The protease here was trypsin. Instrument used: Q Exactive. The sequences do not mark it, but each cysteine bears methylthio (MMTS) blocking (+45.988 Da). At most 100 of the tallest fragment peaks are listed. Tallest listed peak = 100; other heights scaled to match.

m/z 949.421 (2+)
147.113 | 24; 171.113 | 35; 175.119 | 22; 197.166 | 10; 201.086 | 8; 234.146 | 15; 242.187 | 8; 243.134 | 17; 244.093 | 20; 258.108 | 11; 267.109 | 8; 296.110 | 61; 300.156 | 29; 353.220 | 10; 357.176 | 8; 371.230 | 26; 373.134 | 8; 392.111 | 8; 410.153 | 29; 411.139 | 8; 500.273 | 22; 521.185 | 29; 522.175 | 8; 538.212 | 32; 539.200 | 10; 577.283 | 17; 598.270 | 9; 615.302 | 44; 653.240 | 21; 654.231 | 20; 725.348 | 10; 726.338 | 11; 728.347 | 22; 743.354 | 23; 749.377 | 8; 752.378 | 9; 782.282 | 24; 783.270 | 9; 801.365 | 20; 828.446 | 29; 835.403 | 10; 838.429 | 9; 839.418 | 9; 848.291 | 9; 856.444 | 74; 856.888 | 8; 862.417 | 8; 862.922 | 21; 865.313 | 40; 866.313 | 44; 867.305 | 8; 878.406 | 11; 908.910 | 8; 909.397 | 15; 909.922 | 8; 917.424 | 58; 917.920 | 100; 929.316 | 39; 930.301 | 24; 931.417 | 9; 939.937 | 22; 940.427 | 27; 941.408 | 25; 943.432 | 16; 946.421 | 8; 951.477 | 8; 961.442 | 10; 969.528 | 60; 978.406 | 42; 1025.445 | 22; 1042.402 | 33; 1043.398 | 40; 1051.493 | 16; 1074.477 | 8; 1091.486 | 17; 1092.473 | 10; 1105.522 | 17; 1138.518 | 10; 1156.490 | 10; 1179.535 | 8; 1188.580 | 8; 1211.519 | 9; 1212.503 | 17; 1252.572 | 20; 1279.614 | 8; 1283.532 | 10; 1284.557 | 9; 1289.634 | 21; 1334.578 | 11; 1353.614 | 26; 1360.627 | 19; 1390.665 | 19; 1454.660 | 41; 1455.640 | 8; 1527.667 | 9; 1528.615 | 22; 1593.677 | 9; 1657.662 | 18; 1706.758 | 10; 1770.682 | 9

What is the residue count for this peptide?
15 residues in total.

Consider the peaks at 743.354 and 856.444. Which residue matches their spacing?
The spacing comes out at 113.090. That corresponds to leucine or isoleucine (L/I), residue mass 113.084.

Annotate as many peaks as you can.
147.11 [y(1)]; 242.19 [b(2)]; 296.11 [y(2)]; 353.22 [b(3)-H2O]; 357.18 [internal-DQI]; 371.23 [b(3)]; 373.13 [internal-EDQ]; 392.11 [internal-M(+15.99)ED]; 410.15 [y(3)]; 500.27 [b(4)]; 521.19 [y(4)-NH3]; 538.21 [y(4)]; 598.27 [b(5)-NH3]; 615.30 [b(5)]; 653.24 [y(5)]; 725.35 [b(6)-H2O]; 726.34 [b(6)-NH3]; 743.35 [b(6)]; 782.28 [y(6)]; 828.45 [a(7)]; 838.43 [b(7)-H2O]; 839.42 [b(7)-NH3]; 856.44 [b(7)]; 917.42 [p-CH4SO²⁺]; 917.92 [p-CH4SO²⁺ 13C]; 929.32 [y(7)]; 969.53 [b(8)]; 978.41 [y(8)-CH4SO]; 1042.40 [y(8)]; 1043.40 [y(8) 13C]; 1091.49 [y(9)-CH4SO]; 1334.58 [y(11)-CH4SO]; 1360.63 [b(11)]

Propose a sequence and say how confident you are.
#1 KLEEDQIIM(+15.99)EDQNCK, 0.99